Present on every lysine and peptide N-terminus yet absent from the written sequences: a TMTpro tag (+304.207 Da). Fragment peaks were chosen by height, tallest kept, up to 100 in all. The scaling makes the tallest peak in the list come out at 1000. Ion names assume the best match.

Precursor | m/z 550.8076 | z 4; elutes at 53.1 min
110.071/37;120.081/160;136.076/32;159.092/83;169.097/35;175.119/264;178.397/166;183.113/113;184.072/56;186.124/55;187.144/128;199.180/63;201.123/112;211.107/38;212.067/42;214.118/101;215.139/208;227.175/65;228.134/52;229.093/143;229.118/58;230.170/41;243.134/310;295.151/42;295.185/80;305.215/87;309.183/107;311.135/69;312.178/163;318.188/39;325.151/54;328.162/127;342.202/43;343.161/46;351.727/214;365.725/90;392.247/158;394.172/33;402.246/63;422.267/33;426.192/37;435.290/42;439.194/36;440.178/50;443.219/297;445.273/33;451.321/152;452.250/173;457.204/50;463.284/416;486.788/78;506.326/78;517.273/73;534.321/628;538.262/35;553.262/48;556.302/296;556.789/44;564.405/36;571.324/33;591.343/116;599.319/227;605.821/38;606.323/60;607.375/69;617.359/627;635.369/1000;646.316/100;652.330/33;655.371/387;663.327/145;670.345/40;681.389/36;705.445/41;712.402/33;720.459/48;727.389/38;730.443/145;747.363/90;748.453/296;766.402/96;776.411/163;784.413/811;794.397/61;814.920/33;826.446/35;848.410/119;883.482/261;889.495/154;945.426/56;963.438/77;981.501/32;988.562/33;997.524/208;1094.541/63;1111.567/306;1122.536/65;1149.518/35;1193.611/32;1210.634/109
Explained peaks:
175.119: y1
312.178: y2
443.219: y3
556.302: y4
655.371: y5
784.413: y6
883.482: y7
997.524: y8
1111.567: y9
1210.634: y10
605.821: y10^2
670.345: y11^2
392.247: b1
463.284: b2
534.321: b3
635.369: b4
748.453: b5
295.151: y2-17
426.192: y3-17
766.402: y6-18
1094.541: y9-17
1193.611: y10-17
445.273: b2-18
617.359: b4-18
730.443: b5-18
435.290: a2
506.326: a3
607.375: a4
720.459: a5
186.124: int(VN-28)
187.144: int(TI-28)
199.180: int(IL-28)
201.123: int(EV-28)
211.107: int(EV-18)
214.118: int(VN)
215.139: int(TI)
227.175: int(IL)
229.093: int(NN)
229.118: int(EV)
243.134: int(LE)
325.151: int(EVN-18)
328.162: int(VNN)
342.202: int(LEV)
343.161: int(EVN)
457.204: int(EVNN)
110.071: H immonium
305.215: whole tag
Proposed peptide: SAATILEVNNVEVIMHR - 99%
Theoretical neutral mass: 2199.2006 Da
Share of listed intensity explained: 68%
Bond coverage: 16 of 16
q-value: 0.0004
Source protein: Large ribosomal subunit protein uL3m (MRPL9, P31334)
Taxon: Saccharomyces cerevisiae
Neutral mass: 2199.201 Da
Residues the ladder does not order: none

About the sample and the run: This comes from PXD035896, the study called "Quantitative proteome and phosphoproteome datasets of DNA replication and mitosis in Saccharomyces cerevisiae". organism=Saccharomyces cerevisiae. Conditions of this sample: strain: W303; material: cells; genotype: wild type; medium: YEPD (yeast extract, peptone, glucose); method: TMT isobaric labelling. Proteins were subjected to digestion with trypsin. The technique used to fragment the peptides was HCD.